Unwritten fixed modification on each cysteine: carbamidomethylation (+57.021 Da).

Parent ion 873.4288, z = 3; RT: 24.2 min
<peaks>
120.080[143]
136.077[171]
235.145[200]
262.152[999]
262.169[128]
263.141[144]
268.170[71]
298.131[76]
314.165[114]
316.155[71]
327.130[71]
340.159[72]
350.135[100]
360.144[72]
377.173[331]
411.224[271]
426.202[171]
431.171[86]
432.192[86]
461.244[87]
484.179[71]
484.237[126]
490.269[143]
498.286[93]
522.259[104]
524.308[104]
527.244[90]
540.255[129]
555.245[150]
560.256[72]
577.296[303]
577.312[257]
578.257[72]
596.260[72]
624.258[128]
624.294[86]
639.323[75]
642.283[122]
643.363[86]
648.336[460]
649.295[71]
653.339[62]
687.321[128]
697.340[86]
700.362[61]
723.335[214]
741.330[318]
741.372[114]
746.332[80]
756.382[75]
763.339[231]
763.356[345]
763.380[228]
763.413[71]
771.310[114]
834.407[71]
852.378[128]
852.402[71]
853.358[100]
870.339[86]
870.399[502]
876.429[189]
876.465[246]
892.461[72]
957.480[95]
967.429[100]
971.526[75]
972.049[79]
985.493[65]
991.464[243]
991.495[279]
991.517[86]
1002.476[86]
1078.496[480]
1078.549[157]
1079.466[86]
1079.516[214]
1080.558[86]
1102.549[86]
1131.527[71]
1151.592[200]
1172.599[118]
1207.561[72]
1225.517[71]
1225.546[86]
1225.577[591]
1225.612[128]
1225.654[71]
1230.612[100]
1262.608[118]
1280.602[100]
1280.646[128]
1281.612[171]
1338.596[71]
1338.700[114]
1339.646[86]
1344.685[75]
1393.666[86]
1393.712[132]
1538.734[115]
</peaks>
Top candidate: VYYESVEPIAELFSDLDASIDSR
Confidence: near certain, 99%
Mods: none
Theoretical neutral mass: 2617.2435 Da
Precursor mass error: +8.0 ppm
Intensity explained: 50%
Protein match: Iron uptake system component EfeM (efeM, Q4ZR20)
Organism: Pseudomonas syringae
Residues the ladder does not order: V1-Y2, V6-E7, A10-E11, S22-R23
Peak labels: Imm-F 120.080, Imm-Y 136.077, a2 235.145, y2 262.152, b2 263.141, y6-NH3++ 316.155, internal FSD 350.135, y3 377.173, internal EPIA 411.224, b3 426.202, y4 490.269, internal PIAEL 524.308, b4 555.245, y5-NH3 560.256, y5 577.296, b5-H2O 624.258, b5 642.283, y6 648.336, b6-H2O 723.335, y7-NH3 746.332, y7 763.356, b7-H2O 852.378, b7 870.399, y8 876.429, b8 967.429, y9 991.464, y10 1078.496, y11-H2O 1207.561, y11 1225.577, b11-H2O 1262.608, b11 1280.602, b12 1393.666, y14 1538.734

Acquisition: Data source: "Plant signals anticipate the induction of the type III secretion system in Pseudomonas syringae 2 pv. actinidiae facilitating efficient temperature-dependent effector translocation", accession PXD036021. Source organism: Pseudomonas syringae. For digestion, trypsin was used. Note that the instrument was TripleTOF 5600.